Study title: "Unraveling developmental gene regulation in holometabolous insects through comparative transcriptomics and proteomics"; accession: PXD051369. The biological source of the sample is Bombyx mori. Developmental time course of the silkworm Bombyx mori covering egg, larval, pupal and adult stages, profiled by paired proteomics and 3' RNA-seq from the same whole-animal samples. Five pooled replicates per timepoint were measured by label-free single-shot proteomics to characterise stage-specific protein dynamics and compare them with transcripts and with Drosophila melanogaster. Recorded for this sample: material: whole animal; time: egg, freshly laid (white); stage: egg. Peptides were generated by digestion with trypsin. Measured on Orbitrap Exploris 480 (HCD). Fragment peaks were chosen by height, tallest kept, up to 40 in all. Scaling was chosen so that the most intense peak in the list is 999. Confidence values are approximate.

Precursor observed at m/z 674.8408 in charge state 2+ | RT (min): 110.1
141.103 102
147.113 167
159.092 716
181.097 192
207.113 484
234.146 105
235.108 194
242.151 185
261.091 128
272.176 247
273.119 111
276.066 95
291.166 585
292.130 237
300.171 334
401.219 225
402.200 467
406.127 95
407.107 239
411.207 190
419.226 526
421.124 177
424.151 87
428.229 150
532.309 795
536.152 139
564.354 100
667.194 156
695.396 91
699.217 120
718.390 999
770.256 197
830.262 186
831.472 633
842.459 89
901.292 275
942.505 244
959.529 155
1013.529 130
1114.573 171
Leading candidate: SFTGNFMYLLR, probability 0.90
Mods: none
Elemental formula: C63H93N15O16S
Bond coverage: 5 of 10
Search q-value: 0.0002
Species: Bombyx mori
Measured neutral mass: 1347.667 Da
Stretches of unproven order: S1-F2, G4-N5, Y8-R11
Peak identities:
a2 207.11
b2 235.11
y9 1114.57
y8 1013.53
y4 564.35
y5 695.40
y6 842.46
Likely also present: MNC[+57.0215]MEYAYQLWLQGSK, 3+, precursor 674.64. Ions: y1 147.11, y2 234.15, y3 291.17, y4 419.23, y5 532.31, y6 718.39, y7 831.47, y8 959.53